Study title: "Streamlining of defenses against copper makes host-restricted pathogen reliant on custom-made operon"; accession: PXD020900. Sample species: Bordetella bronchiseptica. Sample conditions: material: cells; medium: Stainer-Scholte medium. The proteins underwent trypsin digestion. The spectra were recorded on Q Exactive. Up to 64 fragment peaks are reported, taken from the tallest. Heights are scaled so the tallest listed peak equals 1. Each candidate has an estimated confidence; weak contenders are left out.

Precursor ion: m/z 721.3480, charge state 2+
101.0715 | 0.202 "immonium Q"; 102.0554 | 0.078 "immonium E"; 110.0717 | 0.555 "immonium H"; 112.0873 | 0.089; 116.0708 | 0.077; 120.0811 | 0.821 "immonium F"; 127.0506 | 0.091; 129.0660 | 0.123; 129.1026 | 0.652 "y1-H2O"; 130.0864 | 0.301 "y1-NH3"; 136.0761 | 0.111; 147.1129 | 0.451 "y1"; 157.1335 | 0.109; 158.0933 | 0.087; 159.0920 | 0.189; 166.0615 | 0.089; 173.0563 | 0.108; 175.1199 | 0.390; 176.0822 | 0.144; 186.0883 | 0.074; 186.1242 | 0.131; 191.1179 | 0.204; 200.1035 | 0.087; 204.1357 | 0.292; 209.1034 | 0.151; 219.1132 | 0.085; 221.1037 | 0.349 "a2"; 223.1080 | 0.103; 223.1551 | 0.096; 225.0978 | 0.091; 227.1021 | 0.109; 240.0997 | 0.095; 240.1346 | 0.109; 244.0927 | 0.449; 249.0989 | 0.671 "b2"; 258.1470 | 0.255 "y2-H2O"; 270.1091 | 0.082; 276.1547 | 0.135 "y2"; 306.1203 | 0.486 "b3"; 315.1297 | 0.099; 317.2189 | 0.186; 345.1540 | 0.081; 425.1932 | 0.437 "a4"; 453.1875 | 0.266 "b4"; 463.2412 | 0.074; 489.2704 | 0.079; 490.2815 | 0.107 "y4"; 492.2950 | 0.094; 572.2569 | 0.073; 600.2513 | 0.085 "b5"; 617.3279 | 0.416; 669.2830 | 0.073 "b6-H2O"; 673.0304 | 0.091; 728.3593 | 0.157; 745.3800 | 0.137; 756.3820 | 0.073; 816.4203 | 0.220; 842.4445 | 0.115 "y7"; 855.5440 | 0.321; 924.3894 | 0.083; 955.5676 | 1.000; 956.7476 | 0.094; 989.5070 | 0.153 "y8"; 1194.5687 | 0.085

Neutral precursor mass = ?
1440.681 Da, from (m/z − 1.00728) × 2.

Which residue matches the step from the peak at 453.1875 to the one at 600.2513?
The distance between the peaks is 147.0638, which fits the residue mass of phenylalanine (F), 147.0684.

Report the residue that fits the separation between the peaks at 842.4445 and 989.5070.
Observed difference: 147.0625. Matching residue: phenylalanine (F). Residue mass: 147.0684.

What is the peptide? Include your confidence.
[-17.0265]-QHGFFSHQTLEK (confidence 99%)

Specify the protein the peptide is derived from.
Cytochrome c oxidase, cbb3-type, subunit II (ccoO, A0ABR4R903), residues 5 to 16.